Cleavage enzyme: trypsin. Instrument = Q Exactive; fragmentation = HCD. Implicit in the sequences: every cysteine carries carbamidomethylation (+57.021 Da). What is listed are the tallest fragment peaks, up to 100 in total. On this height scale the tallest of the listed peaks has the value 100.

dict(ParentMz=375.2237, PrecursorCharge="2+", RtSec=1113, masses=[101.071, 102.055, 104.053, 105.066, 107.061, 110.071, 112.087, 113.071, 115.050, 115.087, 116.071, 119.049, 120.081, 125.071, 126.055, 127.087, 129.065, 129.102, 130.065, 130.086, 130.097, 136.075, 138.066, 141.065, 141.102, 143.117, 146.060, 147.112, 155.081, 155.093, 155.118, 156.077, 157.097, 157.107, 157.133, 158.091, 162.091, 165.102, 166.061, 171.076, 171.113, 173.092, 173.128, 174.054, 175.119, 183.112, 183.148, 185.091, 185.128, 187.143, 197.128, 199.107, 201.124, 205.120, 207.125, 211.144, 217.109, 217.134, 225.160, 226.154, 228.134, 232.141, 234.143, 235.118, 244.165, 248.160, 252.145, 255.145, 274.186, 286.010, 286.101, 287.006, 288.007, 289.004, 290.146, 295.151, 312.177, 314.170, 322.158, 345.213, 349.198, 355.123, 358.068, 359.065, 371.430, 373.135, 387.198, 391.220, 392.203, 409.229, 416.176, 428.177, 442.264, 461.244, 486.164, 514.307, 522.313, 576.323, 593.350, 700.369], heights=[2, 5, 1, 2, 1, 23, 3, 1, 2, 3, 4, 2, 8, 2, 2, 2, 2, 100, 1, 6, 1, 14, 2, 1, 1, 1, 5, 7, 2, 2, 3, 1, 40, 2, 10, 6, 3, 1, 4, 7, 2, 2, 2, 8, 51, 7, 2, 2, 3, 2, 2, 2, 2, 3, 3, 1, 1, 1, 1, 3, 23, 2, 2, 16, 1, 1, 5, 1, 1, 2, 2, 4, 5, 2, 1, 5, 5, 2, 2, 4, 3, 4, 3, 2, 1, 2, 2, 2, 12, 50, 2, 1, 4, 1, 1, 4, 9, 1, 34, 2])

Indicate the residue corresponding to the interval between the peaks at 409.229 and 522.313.
The distance between the peaks is 113.084, which fits the residue mass of leucine or isoleucine (L/I), 113.084.

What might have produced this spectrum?
GVALPHR, probability 98%

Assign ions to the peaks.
[(129.102, "a2"), (175.119, "y1"), (409.229, "y3"), (157.097, "b2"), (593.350, "y5"), (228.134, "b3"), (110.071, "immonium H"), (235.118, "internal PH"), (392.203, "y3-17"), (157.133, "internal AL-28"), (522.313, "y4"), (158.091, "y1-17"), (312.177, "y2"), (295.151, "y2-17"), (112.087, "immonium R-17"), (207.125, "internal PH-28"), (185.128, "internal AL"), (183.148, "internal LP-28"), (157.107, "y1-18"), (171.113, "internal VA"), (391.220, "y3-18"), (576.323, "y5-17"), (143.117, "internal VA-28"), (211.144, "internal LP")]

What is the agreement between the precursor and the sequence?
Theoretical m/z = 375.2245, thus error = -2.1 ppm.

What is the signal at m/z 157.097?
The ion b2 gives the peak at m/z 157.097; it corresponds to the first 2 residues (GV), charge 1+.

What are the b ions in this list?
b2 and b3.